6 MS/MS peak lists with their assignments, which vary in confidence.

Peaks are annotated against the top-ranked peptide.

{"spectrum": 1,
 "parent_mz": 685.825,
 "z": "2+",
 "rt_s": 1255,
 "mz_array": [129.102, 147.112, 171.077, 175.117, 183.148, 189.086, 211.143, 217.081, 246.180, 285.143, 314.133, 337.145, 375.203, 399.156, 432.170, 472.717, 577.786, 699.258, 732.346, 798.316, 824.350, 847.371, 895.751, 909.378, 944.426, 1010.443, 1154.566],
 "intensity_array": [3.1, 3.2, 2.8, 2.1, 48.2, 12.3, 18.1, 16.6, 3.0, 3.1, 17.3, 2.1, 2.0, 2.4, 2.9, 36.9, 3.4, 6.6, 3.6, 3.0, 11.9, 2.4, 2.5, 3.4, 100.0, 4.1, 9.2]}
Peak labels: [(129.10, "y1-18"), (147.11, "y1"), (183.15, "int. PI-28"), (189.09, "a2"), (211.14, "int. PI"), (217.08, "b2"), (246.18, "y2"), (314.13, "b3"), (472.72, "y8(2+)"), (577.79, "y10(2+)"), (699.26, "int. PDE[Carbamidomethyl]QGD"), (732.35, "y6"), (847.37, "y7"), (944.43, "y8"), (1010.44, "b9"), (1154.57, "y10")]
First choice: SEPIPDE[Carbamidomethyl]QGDVK
Assignment confidence: 0.40
Not ruled out: SEPIPDEQGD[Carbamidomethyl]VK (0.30)
Positional isomers that this scan does not fully resolve.

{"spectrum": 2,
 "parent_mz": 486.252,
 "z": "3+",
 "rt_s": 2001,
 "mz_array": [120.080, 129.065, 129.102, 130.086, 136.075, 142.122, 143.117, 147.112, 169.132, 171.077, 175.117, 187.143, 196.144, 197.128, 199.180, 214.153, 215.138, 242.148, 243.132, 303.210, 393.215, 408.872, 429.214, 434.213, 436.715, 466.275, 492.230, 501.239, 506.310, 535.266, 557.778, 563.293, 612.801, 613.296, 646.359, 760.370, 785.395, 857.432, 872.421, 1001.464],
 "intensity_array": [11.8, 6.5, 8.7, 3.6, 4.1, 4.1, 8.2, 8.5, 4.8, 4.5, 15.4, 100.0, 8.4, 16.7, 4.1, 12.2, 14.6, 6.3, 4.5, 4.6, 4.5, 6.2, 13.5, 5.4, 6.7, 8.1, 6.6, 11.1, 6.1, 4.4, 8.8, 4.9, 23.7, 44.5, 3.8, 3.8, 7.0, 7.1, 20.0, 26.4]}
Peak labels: [(120.08, "immonium F"), (136.08, "immonium Y"), (175.12, "y1"), (187.14, "a2"), (197.13, "b2-18"), (214.15, "int. IQ-28"), (215.14, "b2"), (242.15, "int. IQ"), (243.13, "int. IE"), (303.21, "y2"), (436.72, "y6(2+)"), (466.28, "y3"), (492.23, "y7-18(2+)"), (501.24, "y7(2+)"), (557.78, "y8(2+)"), (612.80, "y9-18(2+)"), (613.30, "y9-17(2+)"), (785.40, "y5"), (872.42, "y6"), (1001.46, "y7")]
First choice: TIQIESD[Carbamidomethyl]FYKR
Assignment confidence: 0.75
Not ruled out: none in contention

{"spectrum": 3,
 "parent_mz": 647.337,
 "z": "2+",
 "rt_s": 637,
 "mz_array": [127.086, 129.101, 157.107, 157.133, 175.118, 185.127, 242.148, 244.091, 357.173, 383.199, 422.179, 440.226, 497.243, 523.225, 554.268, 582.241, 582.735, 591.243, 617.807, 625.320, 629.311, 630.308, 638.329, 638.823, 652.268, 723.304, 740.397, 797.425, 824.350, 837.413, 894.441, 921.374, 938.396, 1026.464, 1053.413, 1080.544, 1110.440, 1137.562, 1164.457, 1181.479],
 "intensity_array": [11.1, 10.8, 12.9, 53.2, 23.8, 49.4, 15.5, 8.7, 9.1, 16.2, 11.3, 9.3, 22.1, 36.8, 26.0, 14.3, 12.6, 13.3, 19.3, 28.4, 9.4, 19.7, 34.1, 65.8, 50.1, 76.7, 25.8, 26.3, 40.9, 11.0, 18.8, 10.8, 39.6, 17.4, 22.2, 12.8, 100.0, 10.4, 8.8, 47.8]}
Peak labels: [(157.11, "y1-18"), (175.12, "y1"), (383.20, "y3-17"), (554.27, "b5"), (638.33, "parent-18(2+)"), (638.82, "parent-17(2+)"), (740.40, "y7"), (894.44, "b9"), (1137.56, "y11")]
First choice: RPGAD[Carbamidomethyl]TPAAPQR
Assignment confidence: 0.30
Not ruled out: none in contention

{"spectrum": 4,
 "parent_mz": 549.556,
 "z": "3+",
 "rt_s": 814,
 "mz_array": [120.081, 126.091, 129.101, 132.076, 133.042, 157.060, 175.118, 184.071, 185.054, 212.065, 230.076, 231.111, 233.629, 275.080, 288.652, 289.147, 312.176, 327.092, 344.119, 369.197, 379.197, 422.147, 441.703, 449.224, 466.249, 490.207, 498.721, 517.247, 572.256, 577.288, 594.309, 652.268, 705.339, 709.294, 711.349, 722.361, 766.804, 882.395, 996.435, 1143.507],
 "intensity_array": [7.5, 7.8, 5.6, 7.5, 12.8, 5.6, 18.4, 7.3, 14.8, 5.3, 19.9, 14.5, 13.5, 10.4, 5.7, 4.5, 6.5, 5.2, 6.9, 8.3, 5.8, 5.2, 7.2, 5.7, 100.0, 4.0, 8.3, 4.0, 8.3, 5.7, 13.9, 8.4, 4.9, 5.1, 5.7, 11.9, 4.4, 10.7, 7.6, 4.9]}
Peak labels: [(120.08, "immonium F"), (133.04, "immonium C(cam)"), (175.12, "y1"), (212.07, "b2-18"), (230.08, "b2"), (233.63, "y4(2+)"), (275.08, "int. NC[Carbamidomethyl]"), (289.15, "y5-17(2+)"), (312.18, "y2"), (327.09, "b3-17"), (344.12, "b3"), (369.20, "y3"), (422.15, "int. NC[Carbamidomethyl]F"), (441.70, "y7(2+)"), (449.22, "y4-17"), (466.25, "y4"), (490.21, "y8-17(2+)"), (498.72, "y8(2+)"), (572.26, "y9(2+)"), (577.29, "y5-17"), (594.31, "y5"), (652.27, "y10(2+)"), (705.34, "y6-17"), (709.29, "y11(2+)"), (722.36, "y6"), (766.80, "y12(2+)"), (882.40, "y7"), (996.44, "y8"), (1143.51, "y9")]
First choice: NN[Deamidated]NC[Carbamidomethyl]FNC[Carbamidomethyl]QQPGHR
Assignment confidence: 0.70
Not ruled out: N[Deamidated]NNC[Carbamidomethyl]FNC[Carbamidomethyl]QQPGHR (0.25)
Positional isomers that this scan does not fully resolve.

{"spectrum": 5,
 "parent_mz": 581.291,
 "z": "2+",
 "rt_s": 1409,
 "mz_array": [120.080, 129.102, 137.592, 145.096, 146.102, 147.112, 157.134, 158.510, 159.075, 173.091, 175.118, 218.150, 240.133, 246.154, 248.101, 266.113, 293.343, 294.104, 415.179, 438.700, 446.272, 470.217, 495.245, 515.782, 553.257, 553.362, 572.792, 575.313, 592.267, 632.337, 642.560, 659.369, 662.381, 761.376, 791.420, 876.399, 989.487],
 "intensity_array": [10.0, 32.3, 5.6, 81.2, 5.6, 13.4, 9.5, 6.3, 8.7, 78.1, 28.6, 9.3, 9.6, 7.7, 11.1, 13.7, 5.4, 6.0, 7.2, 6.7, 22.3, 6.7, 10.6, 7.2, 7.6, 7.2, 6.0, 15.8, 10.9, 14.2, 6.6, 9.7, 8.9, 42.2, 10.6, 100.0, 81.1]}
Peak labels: [(145.10, "a2"), (146.10, "a2+i"), (173.09, "b2"), (175.12, "y1"), (246.15, "y2"), (415.18, "int. LDE[Carbamidomethyl]"), (438.70, "y7(2+)"), (446.27, "y4"), (495.25, "y8(2+)"), (575.31, "y5"), (761.38, "y6"), (876.40, "y7"), (989.49, "y8")]
First choice: TALDE[Carbamidomethyl]ESIAR
Assignment confidence: 0.50
Not ruled out: TALDEE[Carbamidomethyl]SIAR (0.25)
Positional isomers that this scan does not fully resolve.

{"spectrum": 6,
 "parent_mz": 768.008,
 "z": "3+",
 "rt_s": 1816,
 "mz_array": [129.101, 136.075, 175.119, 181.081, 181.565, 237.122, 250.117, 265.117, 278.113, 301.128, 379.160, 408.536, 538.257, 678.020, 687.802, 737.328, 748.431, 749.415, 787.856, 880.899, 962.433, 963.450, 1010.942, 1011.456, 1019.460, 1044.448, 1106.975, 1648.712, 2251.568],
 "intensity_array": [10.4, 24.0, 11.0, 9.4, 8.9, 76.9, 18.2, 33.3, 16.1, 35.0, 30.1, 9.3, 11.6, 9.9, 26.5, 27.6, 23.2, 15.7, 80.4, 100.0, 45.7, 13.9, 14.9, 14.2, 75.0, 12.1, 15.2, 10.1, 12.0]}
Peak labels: [(136.08, "immonium Y"), (175.12, "y1"), (237.12, "a2"), (250.12, "int. YN-28"), (265.12, "b2"), (278.11, "int. YN"), (379.16, "b3"), (687.80, "y11(2+)"), (737.33, "y12(2+)"), (787.86, "y13(2+)"), (880.90, "y14(2+)"), (962.43, "y15(2+)"), (1010.94, "y16-17(2+)"), (1019.46, "y16(2+)"), (1044.45, "y8")]
First choice: TYNYWTVSSRPENNEND[Carbamidomethyl]R
Assignment confidence: 0.15
Not ruled out: TYNYWTVSSRPENNE[Carbamidomethyl]NDR (0.10); TYNYWTVSSRPE[Carbamidomethyl]NNENDR (0.10)
Positional isomers that this scan does not fully resolve.

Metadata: Origin (species): Caenorhabditis elegans. Experimental condition: material: embryos; treatment: heat stress (26 °C); extract: GFP-Trap immunoprecipitation. The protease here was trypsin. The instrument in this experiment was Orbitrap Exploris 480; ions were fragmented by HCD.